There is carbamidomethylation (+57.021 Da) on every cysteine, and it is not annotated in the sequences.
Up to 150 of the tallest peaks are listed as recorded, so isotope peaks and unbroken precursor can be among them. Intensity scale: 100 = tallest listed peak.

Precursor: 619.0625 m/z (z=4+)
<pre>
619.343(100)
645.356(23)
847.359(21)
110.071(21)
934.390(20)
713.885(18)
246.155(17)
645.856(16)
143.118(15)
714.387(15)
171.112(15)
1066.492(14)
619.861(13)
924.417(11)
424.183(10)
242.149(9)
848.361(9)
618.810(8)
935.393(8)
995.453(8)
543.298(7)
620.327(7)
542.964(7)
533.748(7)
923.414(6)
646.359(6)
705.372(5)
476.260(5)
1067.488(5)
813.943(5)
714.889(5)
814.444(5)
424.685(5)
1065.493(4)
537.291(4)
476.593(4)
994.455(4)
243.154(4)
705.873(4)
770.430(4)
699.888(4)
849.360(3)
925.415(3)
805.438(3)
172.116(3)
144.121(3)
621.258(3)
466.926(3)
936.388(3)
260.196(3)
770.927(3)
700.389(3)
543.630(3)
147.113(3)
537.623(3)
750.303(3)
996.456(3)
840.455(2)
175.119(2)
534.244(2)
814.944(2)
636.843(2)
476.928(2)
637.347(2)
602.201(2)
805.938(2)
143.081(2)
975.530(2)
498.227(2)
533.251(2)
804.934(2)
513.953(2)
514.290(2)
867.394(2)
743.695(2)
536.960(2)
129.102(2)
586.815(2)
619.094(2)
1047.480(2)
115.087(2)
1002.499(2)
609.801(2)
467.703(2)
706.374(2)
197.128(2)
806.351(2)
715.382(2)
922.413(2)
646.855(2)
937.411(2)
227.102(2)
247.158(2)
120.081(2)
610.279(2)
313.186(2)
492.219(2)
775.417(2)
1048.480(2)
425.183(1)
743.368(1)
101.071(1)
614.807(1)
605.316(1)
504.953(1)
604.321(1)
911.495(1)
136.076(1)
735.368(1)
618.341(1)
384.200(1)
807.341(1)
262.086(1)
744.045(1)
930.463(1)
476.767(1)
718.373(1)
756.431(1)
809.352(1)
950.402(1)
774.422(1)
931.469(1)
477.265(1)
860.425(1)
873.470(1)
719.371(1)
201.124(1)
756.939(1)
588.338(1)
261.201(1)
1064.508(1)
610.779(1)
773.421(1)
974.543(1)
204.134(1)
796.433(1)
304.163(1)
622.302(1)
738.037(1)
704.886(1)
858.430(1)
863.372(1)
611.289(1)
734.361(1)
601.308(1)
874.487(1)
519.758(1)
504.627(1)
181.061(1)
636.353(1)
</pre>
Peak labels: 645.356 b11^2 | 847.359 y7 | 110.071 immonium H | 934.390 y8 | 713.885 b12^2 | 246.155 y2 | 645.856 b11^2+i | 714.387 b12^2+i | 424.183 y7^2 | 848.361 y7+i | 935.393 y8+i | 543.298 b14^3+i | 542.964 b14^3 | 646.359 b11^2+2i | 705.372 b12-NH3^2 | 476.260 b12^3 | 813.943 b14^2 | 714.889 b12^2+2i | 814.444 b14^2+i | 424.685 y7^2+i | 476.593 b12^3+i | 705.873 b12-NH3^2+i | 770.430 b13^2 | 849.360 y7+2i | 805.438 b14-H2O^2+i | 770.927 b13^2+i | 543.630 b14^3+2i | 750.303 y6 | 175.119 y1 | 814.944 b14^2+2i | 636.843 b11-NH3^2 | 476.928 b12^3+2i | 637.347 b11-NH3^2+i | 805.938 b14-H2O^2+2i | 804.934 b14-H2O^2 | 513.953 b13^3 | 514.290 b13^3+i | 743.695 b19^3+i | 1047.480 y9 | 467.703 y8^2 | 706.374 b12-NH3^2+2i | 197.128 internal PV | 646.855 b11^2+3i | 227.102 internal PE | 247.158 y2+i | 492.219 y4 | 1048.480 y9+i | 425.183 y7^2+2i | 743.368 b19^3 | 101.071 a1 | 614.807 parent-NH3^4 | 384.200 b6^2 | 477.265 b12^3+3i | 201.124 internal LS | 588.338 b10^2 | 704.886 b12-H2O^2 | 636.353 b11-H2O^2
Proposed sequence: QNDRPRPVVLNHLSPEEMDAR
How sure: almost certain
Modified residues: none | Molecular formula: C103H169N35O34S | Error: -3.3 ppm | Explained intensity: 45% | Cleavages seen: 10 of 20 | Measured neutral mass: 2472.221 Da | Order not fixed by the main ion series: Q1-R6, P7-L10, M18-D19

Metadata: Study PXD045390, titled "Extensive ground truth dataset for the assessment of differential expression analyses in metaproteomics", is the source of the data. FASP (pure cultures, matrix 1) or S-Trap (matrices 2, 3) lysis and tryptic digestion, C18 desalting; peptides mixed at defined ratios; 1 µg on 75 cm C18 nanoLC, 140 min gradient, Orbitrap Exploris 480 DDA top15. For digestion, trypsin was used. Instrument: Orbitrap Exploris 480 (fragmentation by HCD).